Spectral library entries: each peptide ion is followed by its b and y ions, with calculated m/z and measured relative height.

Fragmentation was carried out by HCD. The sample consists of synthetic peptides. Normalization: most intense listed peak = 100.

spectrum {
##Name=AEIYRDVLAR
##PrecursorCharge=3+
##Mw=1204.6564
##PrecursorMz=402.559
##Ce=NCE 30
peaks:
175.119 ... 12 "y1" | 201.087 ... 14 "b2" | 246.156 ... 4 "y2" |
359.240 ... 7 "y3" | 365.222 ... 5 "y6²⁺" | 446.754 ... 33 "y7²⁺" |
458.309 ... 7 "y4" | 503.296 ... 100 "y8²⁺" | 567.817 ... 36 "y9²⁺" |
573.336 ... 7 "y5" | 748.362 ... 1 "b6" | 960.515 ... 1 "b8"
}

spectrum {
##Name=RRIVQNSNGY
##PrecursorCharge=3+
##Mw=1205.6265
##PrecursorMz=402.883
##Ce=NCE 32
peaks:
157.108 ... 9 "b2²⁺" | 182.081 ... 73 "y1" | 239.103 ... 19 "y2" |
263.185 ... 11 "b4²⁺" | 327.214 ... 31 "b5²⁺" | 384.235 ... 100 "b6²⁺" |
427.751 ... 49 "b7²⁺" | 484.773 ... 60 "b8²⁺" | 513.284 ... 34 "b9²⁺" |
525.362 ... 6 "b4"
}

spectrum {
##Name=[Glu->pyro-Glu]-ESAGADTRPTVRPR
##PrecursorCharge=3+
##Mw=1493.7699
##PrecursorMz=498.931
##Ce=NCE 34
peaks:
175.119 ... 14 "y1" | 199.071 ... 14 "b2" | 264.174 ... 6 "y4²⁺" |
270.108 ... 23 "b3" | 272.172 ... 11 "y2" | 327.130 ... 63 "b4" |
363.224 ... 34 "y6²⁺" | 398.167 ... 6 "b5" | 441.275 ... 6 "y7²⁺" |
491.799 ... 100 "y8²⁺" | 549.312 ... 49 "y9²⁺" | 584.831 ... 31 "y10²⁺" |
612.310 ... 6 "b12²⁺" | 613.342 ... 100 "y11²⁺" | 648.860 ... 26 "y12²⁺" |
660.836 ... 3 "b13²⁺" | 725.442 ... 14 "y6" | 770.343 ... 9 "b8"
}

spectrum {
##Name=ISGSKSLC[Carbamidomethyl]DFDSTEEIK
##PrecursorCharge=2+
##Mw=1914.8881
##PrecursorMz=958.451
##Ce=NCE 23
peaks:
147.113 ... 32 "y1" | 260.197 ... 56 "y2" | 345.177 ... 21 "b4" |
389.239 ... 21 "y3" | 473.272 ... 50 "b5" | 518.282 ... 11 "y4" |
560.304 ... 33 "b6" | 619.330 ... 15 "y5" | 673.388 ... 37 "b7" |
706.362 ... 65 "y6" | 764.335 ... 15 "b14²⁺" | 786.367 ... 30 "y13²⁺" |
821.389 ... 17 "y7" | 828.857 ... 63 "b15²⁺" | 829.883 ... 23 "y14²⁺" |
833.419 ... 31 "b8" | 858.393 ... 90 "y15²⁺" | 885.399 ... 16 "b16²⁺" |
901.909 ... 58 "y16²⁺" | 948.445 ... 52 "b9" | 968.457 ... 61 "y8" |
1083.484 ... 32 "y9" | 1095.514 ... 15 "b10" | 1210.541 ... 47 "b11" |
1243.515 ... 60 "y10" | 1356.599 ... 52 "y11" | 1443.631 ... 100 "y12" |
1656.706 ... 33 "b15"
}

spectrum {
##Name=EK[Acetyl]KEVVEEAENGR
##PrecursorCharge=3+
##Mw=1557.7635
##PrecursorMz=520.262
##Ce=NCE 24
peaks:
232.140 ... 10 "y2" | 273.635 ... 16 "y5²⁺" | 300.155 ... 12 "b2" |
328.684 ... 3 "b5²⁺" | 338.156 ... 5 "y6²⁺" | 346.183 ... 39 "y3" |
378.219 ... 12 "b6²⁺" | 402.678 ... 15 "y7²⁺" | 442.740 ... 12 "b7²⁺" |
452.212 ... 14 "y8²⁺" | 475.226 ... 74 "y4" | 507.261 ... 23 "b8²⁺" |
542.780 ... 3 "b9²⁺" | 546.263 ... 100 "y5" | 557.293 ... 4 "b4" |
656.361 ... 45 "b5" | 675.306 ... 91 "y6" | 755.430 ... 24 "b6" |
804.348 ... 99 "y7" | 884.472 ... 15 "b7" | 903.417 ... 8 "y8" |
1013.515 ... 4 "b8"
}

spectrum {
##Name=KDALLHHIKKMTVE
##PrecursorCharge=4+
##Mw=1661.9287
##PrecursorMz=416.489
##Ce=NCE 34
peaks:
148.060 ... 100 "y1" | 244.129 ... 8 "b2" | 247.129 ... 7 "y2" |
315.166 ... 9 "b3" | 339.700 ... 1 "b6²⁺" | 424.749 ... 2 "y7²⁺" |
428.250 ... 10 "b4" | 439.260 ... 3 "b11³⁺" | 464.772 ... 2 "b8²⁺" |
472.943 ... 2 "b12³⁺" | 493.279 ... 4 "y8²⁺" | 505.966 ... 2 "b13³⁺" |
528.819 ... 3 "b9²⁺" | 541.334 ... 5 "b5" | 561.808 ... 8 "y9²⁺" |
592.867 ... 2 "b10²⁺" | 607.312 ... 2 "y5" | 618.350 ... 3 "y10²⁺" |
658.387 ... 2 "b11²⁺" | 678.393 ... 8 "b6" | 735.407 ... 2 "y6" |
815.452 ... 2 "b7" | 848.491 ... 1 "y7" | 928.536 ... 2 "b8"
}

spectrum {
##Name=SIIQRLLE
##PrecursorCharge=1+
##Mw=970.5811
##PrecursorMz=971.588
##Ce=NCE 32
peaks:
201.123 ... 21 "b2" | 314.207 ... 23 "b3" | 442.266 ... 13 "b4" |
530.330 ... 14 "y4" | 598.367 ... 100 "b5" | 658.388 ... 15 "y5" |
711.451 ... 41 "b6" | 771.472 ... 11 "y6" | 824.535 ... 83 "b7"
}

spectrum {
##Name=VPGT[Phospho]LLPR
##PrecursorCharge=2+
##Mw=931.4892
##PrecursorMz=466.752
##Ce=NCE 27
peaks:
175.119 ... 2 "y1" | 197.128 ... 5 "b2" | 254.150 ... 1 "b3" |
272.172 ... 12 "y2" | 385.256 ... 6 "y3" | 417.218 ... 100 "y7²⁺" |
498.340 ... 7 "y4" | 661.332 ... 1 "b6" | 833.428 ... 7 "y7"
}